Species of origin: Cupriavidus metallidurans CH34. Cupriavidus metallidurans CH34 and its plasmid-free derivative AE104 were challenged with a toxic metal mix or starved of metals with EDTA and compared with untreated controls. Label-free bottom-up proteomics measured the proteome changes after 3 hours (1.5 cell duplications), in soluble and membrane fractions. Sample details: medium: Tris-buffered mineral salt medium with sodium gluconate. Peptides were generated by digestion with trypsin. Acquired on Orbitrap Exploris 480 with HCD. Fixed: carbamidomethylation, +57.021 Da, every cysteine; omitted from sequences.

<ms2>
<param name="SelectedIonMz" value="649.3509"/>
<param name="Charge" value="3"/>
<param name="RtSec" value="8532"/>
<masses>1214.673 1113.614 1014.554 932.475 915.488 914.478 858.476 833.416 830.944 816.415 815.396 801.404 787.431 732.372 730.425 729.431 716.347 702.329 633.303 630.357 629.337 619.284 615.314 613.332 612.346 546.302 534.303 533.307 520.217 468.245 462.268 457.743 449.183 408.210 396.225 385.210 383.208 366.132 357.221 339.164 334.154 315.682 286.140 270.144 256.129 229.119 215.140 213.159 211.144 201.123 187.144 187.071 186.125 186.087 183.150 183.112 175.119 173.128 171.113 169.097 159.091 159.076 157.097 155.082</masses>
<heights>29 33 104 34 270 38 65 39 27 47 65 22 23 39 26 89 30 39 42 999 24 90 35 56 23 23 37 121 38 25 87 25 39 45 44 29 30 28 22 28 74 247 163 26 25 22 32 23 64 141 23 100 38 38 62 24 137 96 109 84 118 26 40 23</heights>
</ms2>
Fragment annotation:
175.119,y1+
462.268,y4+
533.307,y5+
630.357,y6+
315.682,y6++
729.431,y7+
858.476,y8+
915.488,y9+
1014.554,y10+
1113.614,y11+
1214.673,y12+
830.944,y15++
171.113,b2+
286.140,b3+
619.284,b5+
732.372,b6+
833.416,b7+
932.475,b8+
357.221,y3-H2O+
612.346,y6-H2O+
613.332,y6-NH3+
815.396,b7-H2O+
914.478,b8-H2O+
157.097,int VG
159.076,int AS
169.097,int PA
173.128,int TV-CO
183.112,int TV-H2O
187.071,int AD
187.144,int IT-CO
201.123,int TV
215.140,int IT
229.119,int EV
256.129,int PAS
334.154,int FW
385.210,int VVGE
449.183,int DFW
520.217,int ADFW
159.091,immonium W
Putative IDs:
1. VADFWITVVGEVPASTVR (confidence 0.99)
Modified residues: none | Theoretical neutral mass: 1945.0309 Da | Mass error: -0.0 ppm | Explained intensity: 82% | Bond coverage: 13 of 17 | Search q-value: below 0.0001 | Protein match: Anti-sigma factor, negative regulator of sigma24 activity (rseB, Q1LKM6) | Location: 327-344 | Residues whose order the peaks leave open: V1-A2, F4-W5, S15-V17